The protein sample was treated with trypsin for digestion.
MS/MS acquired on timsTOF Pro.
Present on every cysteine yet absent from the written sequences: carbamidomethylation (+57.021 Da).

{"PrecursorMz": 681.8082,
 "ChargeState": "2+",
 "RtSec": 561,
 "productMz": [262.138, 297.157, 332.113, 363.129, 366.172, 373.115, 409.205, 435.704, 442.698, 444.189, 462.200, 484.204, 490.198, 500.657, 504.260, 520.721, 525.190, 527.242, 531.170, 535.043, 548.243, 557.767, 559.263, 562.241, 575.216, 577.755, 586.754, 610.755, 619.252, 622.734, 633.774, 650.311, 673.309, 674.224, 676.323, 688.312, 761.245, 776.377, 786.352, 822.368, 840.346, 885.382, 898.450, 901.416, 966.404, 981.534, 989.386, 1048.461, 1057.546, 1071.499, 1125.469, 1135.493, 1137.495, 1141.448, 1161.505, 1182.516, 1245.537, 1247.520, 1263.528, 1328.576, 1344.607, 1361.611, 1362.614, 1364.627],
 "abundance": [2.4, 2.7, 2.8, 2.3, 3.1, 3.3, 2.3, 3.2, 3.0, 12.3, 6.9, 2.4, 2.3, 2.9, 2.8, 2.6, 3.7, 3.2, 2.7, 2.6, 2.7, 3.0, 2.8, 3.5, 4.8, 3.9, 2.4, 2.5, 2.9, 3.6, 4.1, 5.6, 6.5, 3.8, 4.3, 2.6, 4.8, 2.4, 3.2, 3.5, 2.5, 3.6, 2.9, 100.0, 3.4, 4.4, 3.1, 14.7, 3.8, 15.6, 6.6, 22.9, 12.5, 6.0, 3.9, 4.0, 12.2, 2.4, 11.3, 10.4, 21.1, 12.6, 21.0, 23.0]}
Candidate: VQSM(+15.99)PEINDADK (prob. 99%)
Chemical formula: C55H91N15O23S; Mass error: -8.4 ppm; Share of listed intensity explained: 49%; Backbone bonds with an ion: 7 of 11; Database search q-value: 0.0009
Ions assigned: y2 at 262.138, b3-H2O at 297.157, internal QSM(+15.99) at 363.129, y8-NH3(2+) at 442.698, b4-H2O at 444.189, b4 at 462.200, b5 at 559.263, y5 at 562.241, parent-NH3(2+) at 673.309, y7-H2O at 786.352, y8 at 901.416, y9 at 1048.461, y10 at 1135.493, y11-H2O at 1245.537, y11 at 1263.528, parent at 1362.614